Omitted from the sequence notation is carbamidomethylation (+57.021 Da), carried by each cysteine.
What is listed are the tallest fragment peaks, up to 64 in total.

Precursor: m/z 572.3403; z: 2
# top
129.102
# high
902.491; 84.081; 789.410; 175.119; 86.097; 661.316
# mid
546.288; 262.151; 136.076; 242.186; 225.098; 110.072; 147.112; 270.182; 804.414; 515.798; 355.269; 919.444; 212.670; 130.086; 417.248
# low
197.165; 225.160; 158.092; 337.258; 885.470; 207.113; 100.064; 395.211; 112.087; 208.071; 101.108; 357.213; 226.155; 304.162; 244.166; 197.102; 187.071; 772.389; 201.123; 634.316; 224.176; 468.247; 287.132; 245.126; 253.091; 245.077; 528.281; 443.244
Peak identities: 175.119 y1, 262.151 y2, 789.410 y7, 395.211 y7 2+, 902.491 y8, 242.186 b2, 355.269 b3, 158.092 y1-NH3, 245.126 y2-NH3, 772.389 y7-NH3, 885.470 y8-NH3, 224.176 b2-H2O, 225.160 b2-NH3, 337.258 b3-H2O, 101.108 a1, 84.081 imm(K-NH3), 86.097 imm(L/I), 112.087 imm(R-NH3)
Top hit: KIIADLEVSR - 90%
Elemental formula: C50H90N14O16
Error: +0.1 ppm
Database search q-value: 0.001
Neutral mass: 1142.666 Da
Order not fixed by the main ion series: K1-I2, A4-V8

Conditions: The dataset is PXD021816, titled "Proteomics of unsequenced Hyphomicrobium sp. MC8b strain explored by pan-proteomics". The sample was taken from Hyphomicrobium sp. MC8b. The sample: strain: MC8b; material: cells; medium: mineral minimal medium; time: exponential phase; genome: PRJEB40967. Digested with trypsin. Tandem mass spectra were obtained on Q Exactive HF.